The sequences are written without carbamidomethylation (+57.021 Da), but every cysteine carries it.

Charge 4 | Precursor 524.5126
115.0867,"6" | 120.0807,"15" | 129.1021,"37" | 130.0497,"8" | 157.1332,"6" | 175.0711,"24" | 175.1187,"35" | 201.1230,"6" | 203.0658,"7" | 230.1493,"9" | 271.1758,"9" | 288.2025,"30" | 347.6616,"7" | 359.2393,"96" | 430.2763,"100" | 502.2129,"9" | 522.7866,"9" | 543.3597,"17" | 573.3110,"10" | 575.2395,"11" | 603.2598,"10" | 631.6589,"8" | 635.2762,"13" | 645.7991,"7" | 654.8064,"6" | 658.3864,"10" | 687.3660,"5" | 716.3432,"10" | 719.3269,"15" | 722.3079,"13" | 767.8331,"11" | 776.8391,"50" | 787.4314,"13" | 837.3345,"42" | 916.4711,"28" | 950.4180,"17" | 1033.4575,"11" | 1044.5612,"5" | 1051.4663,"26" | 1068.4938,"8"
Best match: DSSREFDLTKEEDLAALR
P(correct): 0.99
Modifications: none; Monoisotopic mass: 2094.0229 Da; Backbone bonds with an ion: 14 of 17; Protein's organism: Homo sapiens; Neutral mass: 2094.021 Da; Stretches of unproven order: D1-S2, S3-E5
Marked peaks: 120.0807 is F immonium; 175.0711 is a2; 175.1187 is y1; 203.0658 is b2; 230.1493 is TK internal; 271.1758 is y2-NH3; 288.2025 is y2; 359.2393 is y3; 430.2763 is y4; 502.2129 is KEED internal; 522.7866 is y9++; 543.3597 is y5; 573.3110 is y10++; 575.2395 is b5; 631.6589 is y16+++; 645.7991 is b11-H2O++; 654.8064 is b11++; 658.3864 is y6; 687.3660 is y12++; 719.3269 is b12++; 722.3079 is b6; 767.8331 is b13-H2O++; 776.8391 is b13++; 787.4314 is y7; 837.3345 is b7; 916.4711 is y8; 950.4180 is b8; 1033.4575 is b9-H2O; 1044.5612 is y9; 1051.4663 is b9

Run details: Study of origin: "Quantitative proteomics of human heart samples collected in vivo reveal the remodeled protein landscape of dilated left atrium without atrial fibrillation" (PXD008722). Sample species: Homo sapiens. Sample details: material: right atrium biopsy; clinical group: mitral valve regurgitation; fraction: 9. The digestion used trypsin. The instrument was Q Exactive, and the fragmentation method was HCD.